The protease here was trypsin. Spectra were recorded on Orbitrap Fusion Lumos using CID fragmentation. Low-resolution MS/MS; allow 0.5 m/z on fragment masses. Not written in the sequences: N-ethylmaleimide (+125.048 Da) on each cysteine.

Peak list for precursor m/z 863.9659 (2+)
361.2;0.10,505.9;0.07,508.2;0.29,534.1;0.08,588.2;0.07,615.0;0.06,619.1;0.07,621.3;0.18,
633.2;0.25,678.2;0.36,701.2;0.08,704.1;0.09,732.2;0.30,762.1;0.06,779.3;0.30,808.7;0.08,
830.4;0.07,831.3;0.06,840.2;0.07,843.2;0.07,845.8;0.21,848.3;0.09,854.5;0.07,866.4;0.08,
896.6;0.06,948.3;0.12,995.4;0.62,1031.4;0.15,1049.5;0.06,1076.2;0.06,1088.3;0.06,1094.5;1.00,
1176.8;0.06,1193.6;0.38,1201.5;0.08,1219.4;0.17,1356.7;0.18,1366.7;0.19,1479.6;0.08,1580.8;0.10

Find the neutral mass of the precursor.
1725.917 Da, from (m/z − 1.00728) × 2.

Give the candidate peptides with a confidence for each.
IGAEYVVESTGLFLTK
Assignment confidence: 0.99
Other candidates: n/a

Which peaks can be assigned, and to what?
y3 361.2 | y4 508.2 | b5 534.1 | y11-H2O²⁺ 588.2 | y5 621.3 | b6 633.2 | y6 678.2 | b7 732.2 | y7 779.3 | b8-H2O 843.2 | y8-H2O 848.3 | y8 866.4 | b9 948.3 | y9 995.4 | b10-H2O 1031.4 | b10 1049.5 | b11-H2O 1088.3 | y10 1094.5 | y11 1193.6 | b12-H2O 1201.5 | b12 1219.4 | y12 1356.7 | b13 1366.7 | b14 1479.6 | b15 1580.8

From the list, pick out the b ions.
b5, b6, b7, b9, b10, b12, b13, b14 and b15.

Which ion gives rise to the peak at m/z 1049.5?
m/z 1049.5 corresponds to b10, i.e. the first 10 residues (IGAEYVVEST), charge 1+.

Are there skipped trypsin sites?
Missed cleavages: none.

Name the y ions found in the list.
y3, y4, y5, y6, y7, y8, y9, y10, y11 and y12.